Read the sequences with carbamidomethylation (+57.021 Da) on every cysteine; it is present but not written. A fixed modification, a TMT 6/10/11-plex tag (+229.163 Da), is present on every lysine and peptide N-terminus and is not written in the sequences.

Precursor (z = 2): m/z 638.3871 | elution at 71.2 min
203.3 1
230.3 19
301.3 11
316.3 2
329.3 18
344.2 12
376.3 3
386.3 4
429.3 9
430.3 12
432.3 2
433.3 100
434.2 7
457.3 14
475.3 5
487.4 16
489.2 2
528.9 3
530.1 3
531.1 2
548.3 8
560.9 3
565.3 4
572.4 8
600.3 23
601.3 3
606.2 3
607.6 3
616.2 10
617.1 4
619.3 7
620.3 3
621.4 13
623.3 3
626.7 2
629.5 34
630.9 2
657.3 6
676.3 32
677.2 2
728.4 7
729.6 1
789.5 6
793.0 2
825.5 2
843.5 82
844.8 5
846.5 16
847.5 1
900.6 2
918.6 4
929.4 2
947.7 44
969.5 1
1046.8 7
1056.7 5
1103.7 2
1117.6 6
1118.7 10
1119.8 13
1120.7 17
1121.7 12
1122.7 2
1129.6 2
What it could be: {"VTGIGADGK": "firm, 99%"}
Modified residues: only the fixed ones
Monoisotopic mass: 1274.7600 Da
Error: -0.3 ppm
Precursor neutral mass: 1274.760 Da
Assignments:
301.3	a1 or y4-H2O^2+
329.3	b1
376.3	y1
430.3	b2
433.3	y2
434.2	y2 M+1
487.4	b3
548.3	y3
572.4	a4
600.3	b4
619.3	y4
620.3	y4 M+1
629.5	precursor-H2O^2+
657.3	b5
676.3	y5
677.2	y5 M+1
728.4	b6
729.6	b6 M+1
789.5	y6
825.5	b7-H2O
843.5	b7
846.5	y7
847.5	y7 M+1
900.6	b8
947.7	y8

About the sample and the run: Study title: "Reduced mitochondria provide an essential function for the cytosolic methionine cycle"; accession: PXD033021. Biological source: Paratrimastix pyriformis. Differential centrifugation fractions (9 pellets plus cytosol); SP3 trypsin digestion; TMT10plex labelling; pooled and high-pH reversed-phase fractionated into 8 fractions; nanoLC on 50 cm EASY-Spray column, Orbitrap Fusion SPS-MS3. Recorded for this sample: material: cells; tmt channels: differential centrifugation subcellular fractions (LOPIT). Proteins were cut into peptides with trypsin. MS/MS on Orbitrap Fusion, fragmentation by CID. Low-resolution MS/MS; allow 0.5 m/z on fragment masses.